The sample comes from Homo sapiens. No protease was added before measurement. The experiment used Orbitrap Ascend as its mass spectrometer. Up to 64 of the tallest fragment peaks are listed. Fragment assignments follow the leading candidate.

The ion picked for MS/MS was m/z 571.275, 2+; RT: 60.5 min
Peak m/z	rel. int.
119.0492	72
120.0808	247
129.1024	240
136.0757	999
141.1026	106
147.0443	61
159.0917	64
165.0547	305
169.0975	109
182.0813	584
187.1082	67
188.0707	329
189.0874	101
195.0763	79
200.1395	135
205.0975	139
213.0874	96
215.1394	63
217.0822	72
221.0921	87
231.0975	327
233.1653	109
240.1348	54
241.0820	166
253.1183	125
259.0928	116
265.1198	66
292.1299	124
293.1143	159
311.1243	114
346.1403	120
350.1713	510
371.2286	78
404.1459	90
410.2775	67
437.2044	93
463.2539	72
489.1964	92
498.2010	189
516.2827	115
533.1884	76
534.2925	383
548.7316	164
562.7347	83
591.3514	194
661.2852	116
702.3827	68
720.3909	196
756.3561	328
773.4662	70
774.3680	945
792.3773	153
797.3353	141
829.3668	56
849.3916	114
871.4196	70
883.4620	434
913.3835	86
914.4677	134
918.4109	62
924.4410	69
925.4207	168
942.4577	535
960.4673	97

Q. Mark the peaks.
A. y1 +Y (182.0813), y2 +A (253.1183), y3 +P (350.1713), y4 +L (463.2539), y5 +K (591.3514), y6 +E (720.3909), y7 +Y (883.4620), b2 +EE (259.0928), b6 (792.3773), b8 +PA (960.4673), y6-H2O (702.3827), b2-H2O (241.0820), b3-H2O (404.1459), b4-H2O (533.1884), b5-H2O (661.2852), b6-H2O (774.3680), b7-H2O (871.4196), b8-H2O (942.4577), a2 (231.0975), internal PA-CO (141.1026), internal PA (169.0975), internal EY-CO (265.1198), internal EY (293.1143), internal EKL (371.2286), internal KLPA (410.2775), internal YEKL (534.2925), immonium Y (136.0757)

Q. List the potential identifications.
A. EEYEKLPAY (0.99)